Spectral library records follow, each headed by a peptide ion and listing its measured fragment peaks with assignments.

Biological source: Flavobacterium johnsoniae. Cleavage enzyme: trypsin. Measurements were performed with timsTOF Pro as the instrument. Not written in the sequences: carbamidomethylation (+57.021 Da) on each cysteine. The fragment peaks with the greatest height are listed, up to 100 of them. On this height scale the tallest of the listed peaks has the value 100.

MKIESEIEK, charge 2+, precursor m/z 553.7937
224.130	11	?
240.175	7	?
242.181	11	?
260.139	10	b2+
298.099	12	?
310.105	9	?
347.132	11	?
358.146	5	?
373.228	5	b3+
431.209	10	?
441.197	10	?
460.206	9	?
484.254	9	b4-H2O+
489.782	13	?
498.194	15	?
502.269	18	b4+
507.283	11	?
531.289	13	?
541.303	10	?
545.289	15	?
556.305	2	?
558.233	9	?
568.264	5	?
570.243	12	?
570.290	23	?
572.271	15	b5-NH3+
586.274	6	?
589.257	7	?
589.299	10	b5+
605.315	15	y5+
606.325	16	?
650.198	5	?
690.349	5	a6+
717.348	6	?
718.341	7	b6+
734.364	55	y6+
736.371	13	?
762.414	4	?
829.429	13	y7-H2O+
840.428	7	?
844.366	2	?
846.392	3	?
847.442	100	y7+
847.484	3	?
851.070	3	?
859.466	8	?
867.409	8	?
975.528	20	?
975.541	37	y8+
977.508	10	?
983.047	3	?
1106.578	57	parent+
Reliability: firm, 99%

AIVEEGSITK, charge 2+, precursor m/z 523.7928
238.115	10	?
248.159	25	y2+
258.146	10	GSI internal
275.100	7	?
280.089	11	?
284.194	11	b3+
322.138	9	?
335.141	9	?
346.124	10	?
359.169	7	?
361.245	8	y3+
374.282	10	?
385.217	10	?
404.142	7	?
405.148	10	?
413.236	7	b4+
431.248	11	y4-NH3+
436.695	12	?
446.227	7	?
447.207	7	?
452.214	10	?
459.259	13	?
459.693	15	?
460.240	7	?
464.220	14	?
464.244	9	?
467.552	16	?
470.332	30	?
476.235	8	?
476.273	9	?
487.287	7	y5-H2O+
489.281	17	?
504.132	7	?
505.291	4	y5+
506.300	9	?
511.776	5	?
512.206	12	?
514.937	5	?
515.976	2	?
516.203	4	?
516.231	5	?
526.002	4	?
530.212	11	?
535.274	8	?
569.287	11	?
570.243	7	?
581.354	4	?
585.301	7	?
590.326	9	?
592.228	4	?
594.805	6	?
597.291	13	?
612.256	13	?
629.315	8	?
634.341	26	y6+
661.353	9	?
662.392	6	?
674.395	13	?
685.299	9	?
687.307	10	?
687.453	7	?
688.337	6	?
690.379	9	?
691.365	10	?
693.336	9	?
700.419	15	?
716.335	6	?
717.378	9	?
732.359	9	?
734.370	5	?
741.412	8	?
744.364	7	?
746.387	6	?
751.405	4	?
753.369	7	?
755.382	9	?
758.406	28	?
758.432	7	?
763.388	57	y7+
764.379	88	?
765.344	13	?
778.320	10	?
778.373	7	?
787.398	9	?
804.405	7	?
829.437	7	?
829.477	9	?
830.464	6	?
844.432	19	y8-H2O+
862.453	100	y8+
863.438	18	?
878.426	7	?
879.431	8	?
879.469	7	?
882.354	4	?
903.457	8	?
932.484	15	?
936.462	7	?
944.489	5	?
949.459	9	?
Reliability: firm, 99%

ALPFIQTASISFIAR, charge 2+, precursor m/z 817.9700
217.133	2	PF-CO internal
242.147	2	?
245.126	14	PF internal
287.172	1	?
330.216	4	?
340.204	2	?
358.210	13	LPF internal
359.241	1	y3+
360.216	3	?
375.204	1	?
375.239	2	?
401.256	1	a4+
415.234	1	?
429.255	4	b4+
430.247	2	?
441.246	1	?
468.255	1	?
471.264	1	?
474.267	3	y9-H2O++
486.268	20	PFIQ internal
490.263	1	?
501.281	2	?
502.302	1	?
506.313	3	y4+
514.337	2	a5+
529.294	2	?
529.312	1	?
538.301	2	y10-H2O++
542.295	1	?
542.335	5	b5+
547.303	1	y10++
571.291	1	?
572.304	2	?
587.315	7	PFIQT internal
593.338	11	y5+
596.324	1	?
600.360	1	?
604.343	1	?
630.356	3	?
640.349	2	?
641.353	3	?
666.355	2	?
670.388	3	b6+
685.370	2	?
695.389	1	?
701.402	1	?
703.891	2	?
706.424	7	y6+
707.176	2	?
709.404	1	?
716.901	2	y13-H2O++
725.497	1	?
726.786	1	?
727.106	2	?
743.284	1	?
745.382	3	?
751.409	1	?
754.421	1	b7-NH3+
761.903	2	?
771.435	3	b7+
773.454	2	y14-H2O++
782.952	1	?
793.449	9	y7+
794.456	15	?
809.465	2	parent-NH3++
841.470	4	?
848.448	2	?
864.482	9	?
864.495	13	y8+
864.503	12	?
947.538	2	y9-H2O+
965.547	14	y9+
1076.568	1	y10-NH3+
1077.578	2	y10-NH3+ M+1
1093.599	36	y10+
1185.322	2	?
1188.667	3	y11-H2O+
1206.685	7	y11+
1207.680	7	y11+ M+1
1232.599	2	?
1234.412	1	?
1238.287	1	?
1276.715	2	b12+
1303.631	1	?
1304.638	1	?
1354.750	1	?
1433.796	15	y13-NH3+
1450.807	100	y13+
Reliability: firm, 99%